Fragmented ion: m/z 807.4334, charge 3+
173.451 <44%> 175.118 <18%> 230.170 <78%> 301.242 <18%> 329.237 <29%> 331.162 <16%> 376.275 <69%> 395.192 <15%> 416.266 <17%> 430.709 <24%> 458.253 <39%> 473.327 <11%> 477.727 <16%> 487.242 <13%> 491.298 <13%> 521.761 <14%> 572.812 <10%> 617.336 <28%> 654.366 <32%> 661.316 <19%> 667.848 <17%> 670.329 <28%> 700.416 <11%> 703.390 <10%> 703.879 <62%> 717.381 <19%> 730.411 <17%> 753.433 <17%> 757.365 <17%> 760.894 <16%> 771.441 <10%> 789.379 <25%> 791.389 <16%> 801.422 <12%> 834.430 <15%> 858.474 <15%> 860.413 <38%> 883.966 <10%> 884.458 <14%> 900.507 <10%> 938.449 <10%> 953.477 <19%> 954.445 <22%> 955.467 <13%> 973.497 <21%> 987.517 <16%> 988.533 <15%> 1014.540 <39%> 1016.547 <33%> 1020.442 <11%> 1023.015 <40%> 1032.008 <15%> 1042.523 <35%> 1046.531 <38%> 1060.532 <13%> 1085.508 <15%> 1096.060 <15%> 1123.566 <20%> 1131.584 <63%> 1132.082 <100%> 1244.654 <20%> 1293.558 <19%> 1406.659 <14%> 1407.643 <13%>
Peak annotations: none
Proposed peptides: no confident match

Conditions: Origin (species): Arabidopsis thaliana. The sample was digested using trypsin. Fragment spectra were generated by HCD and measured on Q Exactive.